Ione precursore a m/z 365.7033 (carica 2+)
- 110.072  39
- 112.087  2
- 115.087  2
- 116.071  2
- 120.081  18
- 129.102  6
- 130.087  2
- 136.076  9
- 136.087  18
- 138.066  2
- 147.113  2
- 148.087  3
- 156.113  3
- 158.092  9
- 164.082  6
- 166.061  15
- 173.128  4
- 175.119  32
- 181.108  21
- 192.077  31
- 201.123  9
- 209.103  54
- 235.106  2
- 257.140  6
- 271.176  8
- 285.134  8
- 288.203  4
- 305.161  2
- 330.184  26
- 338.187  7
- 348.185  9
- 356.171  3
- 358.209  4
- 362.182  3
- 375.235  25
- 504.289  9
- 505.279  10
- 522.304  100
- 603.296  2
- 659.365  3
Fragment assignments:
522.304 → y4
209.103 → b2
110.072 → immonium H
175.119 → y1
330.184 → y5^2+
375.235 → y3
181.108 → a2
120.081 → immonium F
505.279 → y4-17
158.092 → y1-17
201.123 → int(SL)
504.289 → y4-18
285.134 → int(HF)
271.176 → y2-17
257.140 → int(HF-28)
173.128 → int(SL-28)
288.203 → y2
358.209 → y3-17
356.171 → b3
659.365 → y5
235.106 → int(FS)
112.087 → immonium R-17
ID: AHFSLR
Estimated confidence: almost certain
PTMs: none
Error: -0.2 ppm
Matched intensity: 76%
Cleavages seen: 5 of 5
Protein match: Procollagen galactosyltransferase 1 (COLGALT1, Q8NBJ5)
Residues: 539-544
Residues whose order the peaks leave open: none

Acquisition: The sample originates from Homo sapiens. The peptides come from proteins digested with trypsin. Fragmentation used: HCD.